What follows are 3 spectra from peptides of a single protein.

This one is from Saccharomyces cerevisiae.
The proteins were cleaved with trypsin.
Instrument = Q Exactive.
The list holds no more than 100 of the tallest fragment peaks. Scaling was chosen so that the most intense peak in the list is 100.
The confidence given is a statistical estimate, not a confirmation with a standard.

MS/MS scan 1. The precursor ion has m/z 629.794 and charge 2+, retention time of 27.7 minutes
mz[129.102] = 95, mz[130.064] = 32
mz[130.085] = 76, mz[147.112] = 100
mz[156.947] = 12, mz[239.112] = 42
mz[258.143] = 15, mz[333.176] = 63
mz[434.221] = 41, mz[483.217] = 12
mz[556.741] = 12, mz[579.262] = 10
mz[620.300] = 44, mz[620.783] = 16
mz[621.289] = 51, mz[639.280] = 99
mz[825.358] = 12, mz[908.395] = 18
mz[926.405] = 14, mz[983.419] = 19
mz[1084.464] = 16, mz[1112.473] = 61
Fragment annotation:
* 129.102 = y1-H2O
* 130.085 = y1-NH3
* 147.112 = y1
* 239.112 = b2
* 258.143 = y2-H2O
* 333.176 = y3
* 434.221 = y4
* 483.217 = b8-H2O++
* 556.741 = b9++
* 579.262 = y9++
* 620.300 = y5
* 620.783 = parent-H2O++
* 639.280 = b5
* 825.358 = b6
* 908.395 = b7-H2O
* 926.405 = b7
* 983.419 = b8
* 1112.473 = b9
Leading candidate: THREDWTGEK (99%)

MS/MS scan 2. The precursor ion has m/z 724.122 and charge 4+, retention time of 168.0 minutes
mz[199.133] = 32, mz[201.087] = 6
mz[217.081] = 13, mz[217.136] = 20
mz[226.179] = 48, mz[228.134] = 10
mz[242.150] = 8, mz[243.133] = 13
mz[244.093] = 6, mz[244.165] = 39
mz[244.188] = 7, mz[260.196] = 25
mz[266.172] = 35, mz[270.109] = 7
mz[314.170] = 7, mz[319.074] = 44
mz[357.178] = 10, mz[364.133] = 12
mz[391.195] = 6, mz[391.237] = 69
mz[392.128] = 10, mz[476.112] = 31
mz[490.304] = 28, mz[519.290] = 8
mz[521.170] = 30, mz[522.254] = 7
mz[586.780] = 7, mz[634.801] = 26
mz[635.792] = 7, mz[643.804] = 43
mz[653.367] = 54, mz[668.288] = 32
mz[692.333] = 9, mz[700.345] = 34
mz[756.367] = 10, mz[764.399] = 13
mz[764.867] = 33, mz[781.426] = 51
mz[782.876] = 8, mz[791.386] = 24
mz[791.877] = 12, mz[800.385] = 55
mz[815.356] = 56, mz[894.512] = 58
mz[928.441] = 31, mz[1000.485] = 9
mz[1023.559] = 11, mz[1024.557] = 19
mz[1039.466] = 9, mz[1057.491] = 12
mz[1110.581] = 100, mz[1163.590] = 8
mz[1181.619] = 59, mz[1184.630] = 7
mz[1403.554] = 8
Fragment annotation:
* 201.087 = int. EA
* 217.081 = int. SE
* 228.134 = int. NL
* 242.150 = int. IQ
* 243.133 = int. EI
* 244.093 = int. NE
* 260.196 = y2
* 314.170 = int. LEA
* 357.178 = int. NEI
* 391.195 = int. QYV
* 391.237 = y3
* 490.304 = y4
* 586.780 = b10++
* 634.801 = b11-H2O++
* 643.804 = b11++
* 653.367 = y5
* 700.345 = b12++
* 764.399 = y6-NH3
* 764.867 = b13++
* 781.426 = y6
* 791.386 = b14-H2O++
* 791.877 = b14-NH3++
* 800.385 = b14++
* 894.512 = y7
* 1000.485 = b18++
* 1023.559 = y8
* 1110.581 = y9
* 1181.619 = y10
Leading candidate: EGKKPM[Oxidation]NEIENLEALASEIQYVMLK (99%)

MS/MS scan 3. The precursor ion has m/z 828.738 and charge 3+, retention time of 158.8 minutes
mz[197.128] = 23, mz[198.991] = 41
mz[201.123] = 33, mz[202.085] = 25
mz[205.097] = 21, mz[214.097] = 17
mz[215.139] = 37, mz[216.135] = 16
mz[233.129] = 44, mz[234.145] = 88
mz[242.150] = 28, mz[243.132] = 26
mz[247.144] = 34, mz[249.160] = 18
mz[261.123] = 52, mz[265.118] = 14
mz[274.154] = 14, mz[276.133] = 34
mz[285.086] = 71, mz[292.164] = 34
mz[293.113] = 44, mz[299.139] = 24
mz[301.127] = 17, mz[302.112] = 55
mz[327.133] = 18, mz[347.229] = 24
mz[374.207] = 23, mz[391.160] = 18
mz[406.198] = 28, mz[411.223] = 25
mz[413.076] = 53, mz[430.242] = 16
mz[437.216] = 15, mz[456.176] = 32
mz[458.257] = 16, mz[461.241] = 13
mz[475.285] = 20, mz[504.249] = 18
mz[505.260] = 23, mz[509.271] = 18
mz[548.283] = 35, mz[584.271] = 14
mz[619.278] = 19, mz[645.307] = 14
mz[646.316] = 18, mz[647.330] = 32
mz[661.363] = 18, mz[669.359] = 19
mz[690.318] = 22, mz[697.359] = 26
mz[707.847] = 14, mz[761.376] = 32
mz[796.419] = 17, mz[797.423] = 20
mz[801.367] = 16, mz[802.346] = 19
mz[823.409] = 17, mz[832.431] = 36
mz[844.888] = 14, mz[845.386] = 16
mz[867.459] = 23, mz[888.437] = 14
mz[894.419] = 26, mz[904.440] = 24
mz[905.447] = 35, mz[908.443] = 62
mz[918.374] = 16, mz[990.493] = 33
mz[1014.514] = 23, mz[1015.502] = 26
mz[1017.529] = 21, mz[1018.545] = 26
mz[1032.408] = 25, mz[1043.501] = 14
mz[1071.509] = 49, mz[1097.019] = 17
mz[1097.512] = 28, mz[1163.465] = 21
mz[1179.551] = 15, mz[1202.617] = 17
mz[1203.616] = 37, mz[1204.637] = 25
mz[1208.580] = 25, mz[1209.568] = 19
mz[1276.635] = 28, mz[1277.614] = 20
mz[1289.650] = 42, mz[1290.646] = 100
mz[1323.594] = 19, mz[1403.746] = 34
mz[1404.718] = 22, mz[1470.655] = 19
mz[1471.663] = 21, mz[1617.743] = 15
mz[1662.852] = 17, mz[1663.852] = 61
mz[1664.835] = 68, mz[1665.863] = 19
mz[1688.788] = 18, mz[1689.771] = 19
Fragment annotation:
* 216.135 = y2-H2O
* 234.145 = y2
* 274.154 = b2-H2O
* 292.164 = b2
* 347.229 = y3
* 406.198 = int. YEI
* 437.216 = b3-H2O
* 456.176 = int. YYE
* 458.257 = y4-NH3
* 475.285 = y4
* 584.271 = b4
* 647.330 = y6
* 669.359 = a5
* 697.359 = b5
* 761.376 = y7
* 796.419 = b6
* 844.888 = y14++
* 845.386 = y14++ 13C
* 867.459 = b7
* 894.419 = y15++
* 908.443 = y8
* 1014.514 = b8
* 1015.502 = y17++
* 1071.509 = y9
* 1097.019 = y18++
* 1097.512 = y18++ 13C
* 1208.580 = y10
* 1276.635 = b10
* 1323.594 = y11
* 1470.655 = y12
* 1471.663 = y12 13C
* 1617.743 = y13
* 1688.788 = y14
Leading candidate: KYYEIVAFFDHYFNGDQISK (99%)

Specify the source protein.
Vacuolar transporter chaperone complex subunit 4 (VTC4, P47075).

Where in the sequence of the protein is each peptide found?
THREDWTGEK (282-291), EGKKPMNEIENLEALASEIQYVMLK (324-348), KYYEIVAFFDHYFNGDQISK (575-594).

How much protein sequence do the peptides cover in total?
Sequence coverage: 55/721 residues, 8%.